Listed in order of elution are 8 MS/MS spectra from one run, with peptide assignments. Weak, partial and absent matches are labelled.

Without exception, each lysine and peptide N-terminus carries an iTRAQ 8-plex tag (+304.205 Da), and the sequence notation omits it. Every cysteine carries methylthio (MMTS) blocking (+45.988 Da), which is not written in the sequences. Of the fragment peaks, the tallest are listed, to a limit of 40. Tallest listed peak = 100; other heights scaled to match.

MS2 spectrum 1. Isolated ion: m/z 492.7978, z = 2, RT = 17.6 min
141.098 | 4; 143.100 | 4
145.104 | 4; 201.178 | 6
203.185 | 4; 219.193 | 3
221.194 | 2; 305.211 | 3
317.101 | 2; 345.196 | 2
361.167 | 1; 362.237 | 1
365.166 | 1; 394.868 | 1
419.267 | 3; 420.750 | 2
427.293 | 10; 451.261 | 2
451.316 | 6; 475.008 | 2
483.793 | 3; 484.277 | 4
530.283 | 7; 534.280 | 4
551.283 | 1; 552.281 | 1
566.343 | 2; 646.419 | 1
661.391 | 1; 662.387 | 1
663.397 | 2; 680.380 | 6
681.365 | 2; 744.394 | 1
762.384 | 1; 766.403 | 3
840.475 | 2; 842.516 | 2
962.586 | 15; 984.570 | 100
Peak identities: none
Top candidate: none found
Observed mass: 983.581 Da

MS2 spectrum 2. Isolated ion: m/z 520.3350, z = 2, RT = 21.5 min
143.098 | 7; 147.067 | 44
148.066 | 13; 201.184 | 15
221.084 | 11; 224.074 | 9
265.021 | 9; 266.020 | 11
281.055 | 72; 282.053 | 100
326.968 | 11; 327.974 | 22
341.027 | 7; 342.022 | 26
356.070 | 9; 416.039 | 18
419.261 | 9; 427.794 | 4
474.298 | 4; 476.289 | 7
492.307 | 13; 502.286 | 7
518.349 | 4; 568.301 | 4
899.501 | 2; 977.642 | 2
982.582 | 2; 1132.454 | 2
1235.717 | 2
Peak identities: none
Top candidate: not identified
Observed mass: 1038.655 Da

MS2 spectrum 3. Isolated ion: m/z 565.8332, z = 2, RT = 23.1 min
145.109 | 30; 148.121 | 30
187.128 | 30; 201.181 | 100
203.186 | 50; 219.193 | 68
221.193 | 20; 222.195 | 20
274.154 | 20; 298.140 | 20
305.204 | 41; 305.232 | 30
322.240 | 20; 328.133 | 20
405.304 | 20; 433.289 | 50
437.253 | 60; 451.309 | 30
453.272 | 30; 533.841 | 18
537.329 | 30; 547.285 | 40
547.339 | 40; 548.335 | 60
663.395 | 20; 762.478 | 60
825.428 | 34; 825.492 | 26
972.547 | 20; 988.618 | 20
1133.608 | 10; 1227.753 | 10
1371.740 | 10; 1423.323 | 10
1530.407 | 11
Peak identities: none
Top candidate: no confident match
Observed mass: 1129.652 Da

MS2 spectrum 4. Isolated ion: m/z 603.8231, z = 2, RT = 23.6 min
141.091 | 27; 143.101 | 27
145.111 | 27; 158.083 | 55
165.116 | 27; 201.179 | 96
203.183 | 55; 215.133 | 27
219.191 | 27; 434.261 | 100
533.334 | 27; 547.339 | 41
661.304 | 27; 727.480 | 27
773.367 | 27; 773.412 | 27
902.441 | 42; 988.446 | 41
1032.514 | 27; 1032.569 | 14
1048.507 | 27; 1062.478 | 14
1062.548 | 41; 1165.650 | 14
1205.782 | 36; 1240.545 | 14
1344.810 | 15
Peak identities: none
Top candidate: not identified
Observed mass: 1205.632 Da

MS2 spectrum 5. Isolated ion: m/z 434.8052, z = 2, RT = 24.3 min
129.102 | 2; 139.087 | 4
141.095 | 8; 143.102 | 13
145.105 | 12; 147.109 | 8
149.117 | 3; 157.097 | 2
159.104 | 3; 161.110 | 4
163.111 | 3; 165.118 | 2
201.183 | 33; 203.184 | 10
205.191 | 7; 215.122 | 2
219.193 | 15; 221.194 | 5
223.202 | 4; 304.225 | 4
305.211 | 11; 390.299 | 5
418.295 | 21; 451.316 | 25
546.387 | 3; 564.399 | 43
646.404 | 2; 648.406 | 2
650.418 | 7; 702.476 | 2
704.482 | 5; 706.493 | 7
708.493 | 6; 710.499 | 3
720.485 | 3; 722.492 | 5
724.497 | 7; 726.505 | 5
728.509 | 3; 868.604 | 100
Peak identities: none
Top candidate: unassigned
Observed mass: 867.596 Da

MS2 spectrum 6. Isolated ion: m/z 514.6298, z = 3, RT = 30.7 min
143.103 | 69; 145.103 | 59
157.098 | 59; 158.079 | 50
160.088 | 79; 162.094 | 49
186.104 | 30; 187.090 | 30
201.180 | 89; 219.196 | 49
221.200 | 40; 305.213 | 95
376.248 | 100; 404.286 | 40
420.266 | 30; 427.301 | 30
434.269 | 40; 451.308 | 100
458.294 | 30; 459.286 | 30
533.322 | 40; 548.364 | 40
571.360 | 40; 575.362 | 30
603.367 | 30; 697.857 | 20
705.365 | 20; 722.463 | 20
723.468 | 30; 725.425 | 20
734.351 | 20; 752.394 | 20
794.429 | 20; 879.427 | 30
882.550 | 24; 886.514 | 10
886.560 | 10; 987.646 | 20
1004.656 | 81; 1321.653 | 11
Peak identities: none
Top candidate: no confident match
Observed mass: 1540.868 Da

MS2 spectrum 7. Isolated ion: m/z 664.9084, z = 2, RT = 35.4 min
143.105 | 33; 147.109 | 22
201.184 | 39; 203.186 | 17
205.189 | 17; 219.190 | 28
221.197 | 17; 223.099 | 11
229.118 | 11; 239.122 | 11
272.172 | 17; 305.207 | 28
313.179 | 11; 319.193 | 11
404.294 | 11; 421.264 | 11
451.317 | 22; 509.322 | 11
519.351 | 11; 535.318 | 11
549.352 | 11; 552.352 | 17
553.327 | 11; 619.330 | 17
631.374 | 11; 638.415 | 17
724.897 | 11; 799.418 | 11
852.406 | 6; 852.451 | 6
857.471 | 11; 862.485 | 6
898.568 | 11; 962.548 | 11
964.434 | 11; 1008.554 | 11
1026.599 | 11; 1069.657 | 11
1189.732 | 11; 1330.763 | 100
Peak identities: none
Top candidate: unknown
Observed mass: 1327.802 Da

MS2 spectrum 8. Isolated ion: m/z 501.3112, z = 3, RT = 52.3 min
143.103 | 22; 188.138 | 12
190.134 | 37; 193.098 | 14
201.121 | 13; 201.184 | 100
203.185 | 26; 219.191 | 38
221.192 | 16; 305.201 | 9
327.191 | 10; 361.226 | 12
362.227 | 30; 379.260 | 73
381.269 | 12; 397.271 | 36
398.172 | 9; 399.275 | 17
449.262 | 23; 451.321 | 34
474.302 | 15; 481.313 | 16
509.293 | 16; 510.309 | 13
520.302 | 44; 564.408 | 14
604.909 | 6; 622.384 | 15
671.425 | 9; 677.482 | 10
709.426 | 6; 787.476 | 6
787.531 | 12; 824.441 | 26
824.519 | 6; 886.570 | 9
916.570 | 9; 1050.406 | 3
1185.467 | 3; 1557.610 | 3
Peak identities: none
Top candidate: not identified
Observed mass: 1500.912 Da

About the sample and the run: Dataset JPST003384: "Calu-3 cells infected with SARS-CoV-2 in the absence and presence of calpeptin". Source organism: Homo sapiens. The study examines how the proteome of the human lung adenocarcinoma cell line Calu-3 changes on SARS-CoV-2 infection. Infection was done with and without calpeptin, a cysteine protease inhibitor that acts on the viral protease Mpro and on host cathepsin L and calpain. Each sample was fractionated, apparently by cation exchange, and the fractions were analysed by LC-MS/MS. Sample details: strain: Calu-3; material: cells. Proteolysis was carried out with trypsin. Spectrometer: TripleTOF 5600.